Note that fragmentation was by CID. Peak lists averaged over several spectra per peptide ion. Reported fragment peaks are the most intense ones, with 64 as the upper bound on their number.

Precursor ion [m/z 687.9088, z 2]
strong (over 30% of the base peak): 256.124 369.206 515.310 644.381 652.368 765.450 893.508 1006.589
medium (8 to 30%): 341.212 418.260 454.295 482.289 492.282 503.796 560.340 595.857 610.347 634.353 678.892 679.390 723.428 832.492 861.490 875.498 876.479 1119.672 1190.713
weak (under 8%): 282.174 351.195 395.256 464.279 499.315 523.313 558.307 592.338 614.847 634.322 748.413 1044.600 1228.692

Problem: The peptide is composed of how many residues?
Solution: It has 13 residues.

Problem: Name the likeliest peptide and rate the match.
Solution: SPAILQIHPSALK [near certain]

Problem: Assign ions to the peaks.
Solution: 418.260 (y4); 515.310 (y5); 652.368 (y6); 765.450 (y7); 893.508 (y8); 1006.589 (y9); 503.796 (y9^2); 1119.672 (y10); 560.340 (y10^2); 1190.713 (y11); 595.857 (y11^2); 644.381 (y12^2); 256.124 (b3); 369.206 (b4); 482.289 (b5); 610.347 (b6); 723.428 (b7); 558.307 (b11^2); 1228.692 (b12); 614.847 (b12^2); 634.353 (y6-H2O); 875.498 (y8-H2O); 876.479 (y8-NH3); 351.195 (b4-H2O); 464.279 (b5-H2O); 592.338 (b6-H2O); 341.212 (a4); 454.295 (a5); 678.892 (precursor-H2O^2); 679.390 (precursor-NH3^2); 282.174 (int PAI); 395.256 (int PAIL); 492.282 (int LQIH); 523.313 (int PAILQ)